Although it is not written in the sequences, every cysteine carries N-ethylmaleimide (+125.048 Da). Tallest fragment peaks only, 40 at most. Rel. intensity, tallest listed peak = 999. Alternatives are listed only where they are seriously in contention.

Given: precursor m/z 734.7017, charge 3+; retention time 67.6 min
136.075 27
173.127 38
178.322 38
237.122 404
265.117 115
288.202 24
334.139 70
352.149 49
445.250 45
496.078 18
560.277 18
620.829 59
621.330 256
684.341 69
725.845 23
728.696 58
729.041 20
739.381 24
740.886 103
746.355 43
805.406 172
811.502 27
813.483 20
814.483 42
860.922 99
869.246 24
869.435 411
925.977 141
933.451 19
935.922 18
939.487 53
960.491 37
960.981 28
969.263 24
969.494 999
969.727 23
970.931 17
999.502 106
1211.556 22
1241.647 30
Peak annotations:
* 445.250 = y4
* 560.277 = y5 +D
* 746.355 = y6 +W
* 999.502 = y9 +GPV
* 684.341 = y12++ +RPD
* 740.886 = y13++ +L
* 805.406 = y14++ +E
* 869.435 = y15++ +Q
* 925.977 = y16++ +I
* 969.494 = y17++ +S
* 265.117 = b2 +TY
* 352.149 = b3 +S
* 860.922 = y15-NH3++
* 960.491 = y17-H2O++
* 960.981 = y17-NH3++
* 334.139 = b3-H2O
* 237.122 = a2
* 728.696 = precursor-H2O+++
* 136.075 = Imm-Y
Shortlist:
#1 TYSIQELRPDGPVWDNVGR (high)
PTMs: none
Chemical formula: C97H148N28O31
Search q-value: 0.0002
Measured neutral mass: 2201.083 Da
Order taken from the database: T1-Y2, R8-D10, G11-V13, N16-R19

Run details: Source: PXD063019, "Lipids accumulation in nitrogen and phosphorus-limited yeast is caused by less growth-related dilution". Species listed for the study: Yarrowia lipolytica and Rhodotorula toruloides. Sample conditions: strain: IFO0880; material: cells; method: label-free data-dependent acquisition, Orbitrap Fusion Lumos. Proteins were cut into peptides with trypsin. How were the ions fragmented? By HCD.